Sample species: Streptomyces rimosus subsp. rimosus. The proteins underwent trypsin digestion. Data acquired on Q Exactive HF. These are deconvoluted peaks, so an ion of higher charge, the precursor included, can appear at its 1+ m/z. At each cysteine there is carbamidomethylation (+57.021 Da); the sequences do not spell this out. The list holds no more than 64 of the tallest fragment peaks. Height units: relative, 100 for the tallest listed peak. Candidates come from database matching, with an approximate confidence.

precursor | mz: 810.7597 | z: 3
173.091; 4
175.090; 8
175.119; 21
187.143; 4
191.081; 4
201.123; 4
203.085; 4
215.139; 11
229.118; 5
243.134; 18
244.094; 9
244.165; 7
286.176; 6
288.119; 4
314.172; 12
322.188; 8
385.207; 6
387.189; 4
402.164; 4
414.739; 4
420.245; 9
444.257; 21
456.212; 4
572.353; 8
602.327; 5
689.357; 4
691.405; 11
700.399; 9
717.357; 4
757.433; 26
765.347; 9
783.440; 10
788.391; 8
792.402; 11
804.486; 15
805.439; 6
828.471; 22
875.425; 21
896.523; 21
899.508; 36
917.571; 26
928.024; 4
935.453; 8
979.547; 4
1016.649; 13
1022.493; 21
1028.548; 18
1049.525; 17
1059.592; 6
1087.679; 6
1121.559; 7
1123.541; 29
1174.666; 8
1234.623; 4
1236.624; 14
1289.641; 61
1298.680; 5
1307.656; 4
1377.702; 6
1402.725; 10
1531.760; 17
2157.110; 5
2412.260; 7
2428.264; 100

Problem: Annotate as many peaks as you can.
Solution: 175.119: y1 +R; 444.257: y4 +PAT; 572.353: y5 +K; 757.433: y7 +GQ; 828.471: y8 +A; 414.739: y8²⁺; 899.508: y9 +A; 1028.548: y10 +E; 783.440: b7; 896.523: b8 +L; 1059.592: b9 +Y; 1289.641: b11 +DD; 1402.725: b12 +L; 1531.760: b13 +E; 314.172: LEA internal; 385.207: LEAA internal

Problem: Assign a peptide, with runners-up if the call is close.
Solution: RPLELSSLYDDLEAAGQKPATR [0.99]

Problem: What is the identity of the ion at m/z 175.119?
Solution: Peak at m/z 175.119, assigned y1: the last residue (R), charge 1+.

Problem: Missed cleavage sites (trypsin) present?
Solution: The peptide contains none.

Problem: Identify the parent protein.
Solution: HTH-type transcriptional repressor YvoA (yvoA1, A0ABY3YVQ9), residues 97 to 118.

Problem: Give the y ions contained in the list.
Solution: y1, y4, y5, y7, y8, y9 and y10.